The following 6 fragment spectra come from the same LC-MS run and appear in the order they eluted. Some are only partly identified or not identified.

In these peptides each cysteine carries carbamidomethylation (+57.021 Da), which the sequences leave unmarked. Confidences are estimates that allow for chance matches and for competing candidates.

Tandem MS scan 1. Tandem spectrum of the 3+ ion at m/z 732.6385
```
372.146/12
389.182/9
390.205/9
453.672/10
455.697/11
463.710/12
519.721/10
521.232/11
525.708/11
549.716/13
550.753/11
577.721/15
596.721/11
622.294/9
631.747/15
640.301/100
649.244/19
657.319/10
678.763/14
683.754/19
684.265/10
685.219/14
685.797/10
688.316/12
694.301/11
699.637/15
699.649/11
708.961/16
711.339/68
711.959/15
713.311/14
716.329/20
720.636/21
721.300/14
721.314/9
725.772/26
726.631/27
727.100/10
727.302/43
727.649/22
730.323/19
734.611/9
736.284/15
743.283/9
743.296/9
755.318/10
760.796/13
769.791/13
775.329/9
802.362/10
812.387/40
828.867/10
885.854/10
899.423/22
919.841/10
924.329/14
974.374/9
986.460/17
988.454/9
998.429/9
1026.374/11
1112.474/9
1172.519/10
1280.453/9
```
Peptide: EDKS(ph)PETGTAGGSSTASYSAGR
P(correct): 0.85
Precursor error: -3.6 ppm | Bonds covered: 9 of 21 | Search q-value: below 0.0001
Fragment annotation: y6 at 640.301, y7 at 711.339, y8 at 812.387, precursor-18^3 at 726.631, y9 at 899.423, b13^2 at 649.244, b14-18^2 at 683.754, y10 at 986.460, b8 at 924.329, b16-18^2 at 769.791, b15-98^2 at 694.301, y12^2 at 550.753, b12-18^2 at 596.721, y18^2 at 828.867, b14-17^2 at 684.265, b8-18^2 at 453.672, y4 at 390.205, y6-18 at 622.294, b15^2 at 743.296, b20-17^2 at 974.374, b13-17 at 1280.453, b10-98 at 998.429, b12-98 at 1112.474

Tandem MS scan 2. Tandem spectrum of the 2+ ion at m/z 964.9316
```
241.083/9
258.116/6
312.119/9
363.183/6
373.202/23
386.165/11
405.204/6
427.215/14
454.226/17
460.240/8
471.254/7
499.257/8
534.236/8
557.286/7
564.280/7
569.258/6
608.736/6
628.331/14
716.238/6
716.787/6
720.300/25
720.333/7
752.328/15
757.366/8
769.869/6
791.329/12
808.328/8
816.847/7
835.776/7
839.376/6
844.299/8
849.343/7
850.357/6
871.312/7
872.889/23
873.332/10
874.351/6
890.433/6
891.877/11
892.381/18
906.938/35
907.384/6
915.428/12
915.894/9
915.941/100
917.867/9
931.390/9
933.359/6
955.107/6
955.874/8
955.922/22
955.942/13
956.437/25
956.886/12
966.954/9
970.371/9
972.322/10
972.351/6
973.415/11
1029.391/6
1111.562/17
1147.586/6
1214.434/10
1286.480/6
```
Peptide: SPLEHSS(ph)PEKEAPSPEK
P(correct): 0.75
Other possibilities: SPLEHS(ph)SPEKEAPSPEK (confidence 0.20)
Fragment annotation for the leading candidate: precursor-98^2 at 915.941, precursor-17^2 at 956.437, y15^2 at 872.889, y3 at 373.202, precursor-18^2 at 955.922, b16^2 iso1 at 892.381, y10 at 1111.562, b4 at 427.215, y6 at 628.331, b16^2 at 891.877, y7 at 757.366, y4 at 460.240, b5 at 564.280, b7-98 at 720.333, y5 at 557.286

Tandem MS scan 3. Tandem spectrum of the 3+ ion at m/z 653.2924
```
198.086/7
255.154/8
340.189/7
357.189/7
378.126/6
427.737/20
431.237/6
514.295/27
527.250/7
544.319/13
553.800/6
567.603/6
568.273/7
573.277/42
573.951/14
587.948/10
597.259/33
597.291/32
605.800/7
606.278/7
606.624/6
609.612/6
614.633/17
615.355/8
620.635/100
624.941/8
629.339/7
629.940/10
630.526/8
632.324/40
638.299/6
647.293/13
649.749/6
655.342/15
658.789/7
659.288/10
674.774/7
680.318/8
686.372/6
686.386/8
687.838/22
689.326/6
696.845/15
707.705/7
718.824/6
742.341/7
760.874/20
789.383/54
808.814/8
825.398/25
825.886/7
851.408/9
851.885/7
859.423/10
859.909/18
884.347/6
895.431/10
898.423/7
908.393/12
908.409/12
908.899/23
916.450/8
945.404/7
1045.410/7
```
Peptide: AAS(ph)AGQEPLHNEELAGAGR
P(correct): 0.99
Precursor error: -7.0 ppm | Bonds covered: 9 of 18 | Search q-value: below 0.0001
Fragment annotation: precursor-98^3 at 620.635, y15^2 at 789.383, y12^2 at 632.324, b7-98 at 597.259, y13-18^2 at 687.838, y14^2 at 760.874, y7-18 at 655.342, y13^2 at 696.845, y6 at 544.319, precursor-18^3 at 647.293, y17^2 at 908.409, y17-98^2 at 859.423, b13-98^2 iso1 at 659.288, y9 at 916.450, y9-18 at 898.423, b13-98^2 at 658.789, y10^2 at 527.250, internal-EPL at 340.189, y5 at 431.237

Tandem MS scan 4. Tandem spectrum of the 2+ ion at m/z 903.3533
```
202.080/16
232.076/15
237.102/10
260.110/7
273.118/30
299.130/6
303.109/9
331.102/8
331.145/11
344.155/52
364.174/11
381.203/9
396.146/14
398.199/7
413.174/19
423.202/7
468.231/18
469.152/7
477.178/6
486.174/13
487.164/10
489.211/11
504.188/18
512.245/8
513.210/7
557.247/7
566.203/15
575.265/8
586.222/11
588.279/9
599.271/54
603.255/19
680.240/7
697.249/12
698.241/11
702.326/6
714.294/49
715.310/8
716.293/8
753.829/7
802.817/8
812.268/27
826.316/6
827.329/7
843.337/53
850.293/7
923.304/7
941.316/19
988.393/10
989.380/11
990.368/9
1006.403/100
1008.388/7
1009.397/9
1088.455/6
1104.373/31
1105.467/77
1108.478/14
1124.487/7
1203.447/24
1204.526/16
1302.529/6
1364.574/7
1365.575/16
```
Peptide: NSAACVVYEDMSHS(ph)R
P(correct): 0.85
Other possibilities: NSAACVVYEDMS(ph)HSR (confidence 0.10)
Precursor error: +0.6 ppm | Bonds covered: 10 of 14
Fragment annotation for the leading candidate: y8-98 at 1006.403, y9-98 at 1105.467, y5-98 at 599.271, y7-98 at 843.337, b4 at 344.155, y6-98 at 714.294, y8 at 1104.373, b3 at 273.118, y6 at 812.268, y9 at 1203.447, b6 at 603.255, y7 at 941.316, y4-98 at 468.231, b5 at 504.188, y10-98 at 1204.526, b2 at 202.080, internal-AC at 232.076, y4 at 566.203, b5-18 at 486.174, y5 at 697.249, b6-17 at 586.222, internal-ACV at 331.145, b5-17 at 487.164, internal-AAC at 303.109, y3-98 at 381.203, y13^2 at 802.817, y7-18 at 923.304, y13-98^2 at 753.829, y11-98 at 1364.574, b7 at 702.326, y10 at 1302.529

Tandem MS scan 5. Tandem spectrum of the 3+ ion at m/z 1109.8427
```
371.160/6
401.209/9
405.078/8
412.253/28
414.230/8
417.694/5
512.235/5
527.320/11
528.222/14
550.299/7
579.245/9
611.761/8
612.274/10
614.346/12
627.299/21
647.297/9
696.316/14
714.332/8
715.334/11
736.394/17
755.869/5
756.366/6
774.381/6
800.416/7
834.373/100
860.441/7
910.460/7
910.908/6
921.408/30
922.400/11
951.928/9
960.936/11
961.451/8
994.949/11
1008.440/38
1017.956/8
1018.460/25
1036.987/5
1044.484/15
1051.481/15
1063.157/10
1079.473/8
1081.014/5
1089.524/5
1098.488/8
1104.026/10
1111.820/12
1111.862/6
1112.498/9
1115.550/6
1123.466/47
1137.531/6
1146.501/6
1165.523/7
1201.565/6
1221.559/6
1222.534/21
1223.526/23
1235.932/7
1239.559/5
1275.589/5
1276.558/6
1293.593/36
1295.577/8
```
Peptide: LAQTLSCNYNQPSLDDVSVVDSSPASS(ph)PPAK
P(correct): 0.80
Other possibilities: LAQTLSCNYNQPSLDDVSVVDSSPAS(ph)SPPAK (confidence 0.05)
Fragment annotation for the leading candidate: y8 at 834.373, y11 at 1123.466, y10 at 1008.440, b11 at 1293.593, y9 at 921.408, y4 at 412.253, y12 at 1222.534, internal-PSLDDV at 627.299, y8-98 at 736.394, b9 at 1051.481, y14-17^2 at 696.316, b6 at 614.346, y19-17^2 at 960.936, b5 at 527.320, y5 at 579.245, b4 at 414.230, y20^2 at 1017.956, y12^2 at 611.761, b10 at 1165.523, y10-98 at 910.460, b11-17 at 1276.558, b7-18 at 756.366, a10 at 1137.531, b7 at 774.381, y8^2 at 417.694, b11-18 at 1275.589

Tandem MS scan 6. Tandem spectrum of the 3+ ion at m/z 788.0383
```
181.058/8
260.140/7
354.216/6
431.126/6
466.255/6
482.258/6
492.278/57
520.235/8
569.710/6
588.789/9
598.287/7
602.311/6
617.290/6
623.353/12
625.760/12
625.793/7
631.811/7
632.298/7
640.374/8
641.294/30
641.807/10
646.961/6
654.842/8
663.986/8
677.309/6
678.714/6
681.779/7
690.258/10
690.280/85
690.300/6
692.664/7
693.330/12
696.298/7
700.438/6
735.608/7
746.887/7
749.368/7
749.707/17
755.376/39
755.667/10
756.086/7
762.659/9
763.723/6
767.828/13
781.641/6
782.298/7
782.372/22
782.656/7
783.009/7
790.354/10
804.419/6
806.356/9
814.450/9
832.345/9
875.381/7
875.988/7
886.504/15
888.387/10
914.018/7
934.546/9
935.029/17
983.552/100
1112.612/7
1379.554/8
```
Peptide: T(ph)WKGSDHSASLEPGELAELVR
P(correct): 0.65
Other possibilities: TWKGS(ph)DHSASLEPGELAELVR (confidence 0.20)
Fragment annotation for the leading candidate: y9 at 983.552, b12^2 at 690.280, y9^2 at 492.278, precursor-98^3 at 755.376, b12-98^2 at 641.294, precursor-17^3 at 782.372, y8 at 886.504, b11^2 at 625.760, b16^2 at 888.387, b12 at 1379.554, b10-98^2 at 520.235, b12-17^2 at 681.779, y10 at 1112.612, y6 at 700.438, y15^2 at 804.419

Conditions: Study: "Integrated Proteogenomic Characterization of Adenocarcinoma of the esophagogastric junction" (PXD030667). The sample was sourced from Homo sapiens. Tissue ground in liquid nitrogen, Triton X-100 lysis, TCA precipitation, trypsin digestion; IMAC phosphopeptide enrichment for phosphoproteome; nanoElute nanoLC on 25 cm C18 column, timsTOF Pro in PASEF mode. The protein sample was treated with trypsin for digestion.